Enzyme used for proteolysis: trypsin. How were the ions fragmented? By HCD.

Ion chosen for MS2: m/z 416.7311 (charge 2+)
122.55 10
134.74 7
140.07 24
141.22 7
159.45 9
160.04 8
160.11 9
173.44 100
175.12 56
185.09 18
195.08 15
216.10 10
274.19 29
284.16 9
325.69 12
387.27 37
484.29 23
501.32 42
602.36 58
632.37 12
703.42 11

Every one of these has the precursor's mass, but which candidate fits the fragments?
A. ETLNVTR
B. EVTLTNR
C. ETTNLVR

C; ETTNLVR.

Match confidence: high
Interpreted peaks:
y1	175.12
internal TN	216.10
y2	274.19
y3	387.27
y4-NH3	484.29
y4	501.32
y5	602.36
y6	703.42